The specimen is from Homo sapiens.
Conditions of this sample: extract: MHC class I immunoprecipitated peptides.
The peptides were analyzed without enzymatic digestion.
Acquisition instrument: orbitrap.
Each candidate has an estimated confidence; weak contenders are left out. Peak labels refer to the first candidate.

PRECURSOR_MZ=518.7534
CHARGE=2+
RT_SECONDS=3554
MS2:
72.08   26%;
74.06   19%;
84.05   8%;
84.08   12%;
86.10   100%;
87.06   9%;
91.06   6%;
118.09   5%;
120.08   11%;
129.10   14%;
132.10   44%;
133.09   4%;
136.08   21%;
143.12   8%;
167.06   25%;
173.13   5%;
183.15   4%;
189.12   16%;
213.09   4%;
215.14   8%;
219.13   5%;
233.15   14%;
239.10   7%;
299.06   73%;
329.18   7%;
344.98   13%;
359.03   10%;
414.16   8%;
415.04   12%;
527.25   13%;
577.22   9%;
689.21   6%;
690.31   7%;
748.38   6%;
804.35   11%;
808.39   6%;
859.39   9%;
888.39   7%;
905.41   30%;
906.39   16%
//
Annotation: 132.10 y1 +L | 233.15 y2 +T | 527.25 b5 | 690.31 b6 +Y | 804.35 b7 +N | 905.41 b8 +T | 215.14 y2-H2O | 329.18 y3-H2O | 906.39 y8-NH3 | 888.39 b8-NH3 | 183.15 a2 | 213.09 int PD | 414.16 int PDSN | 577.22 int PDSNY | 74.06 T immonium | 86.10 L/I immonium | 87.06 N immonium | 136.08 Y immonium
Best match: LPDSNYNTL
Chance of being right: 98%
Elemental formula: C45H69N11O17; Theoretical neutral mass: 1035.4873 Da; Backbone bonds with an ion: 4 of 8; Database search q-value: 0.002; Protein: GEM-interacting protein (GMIP, Q9P107); Measured neutral mass: 1035.492 Da; Residues whose order the peaks leave open: L1-N5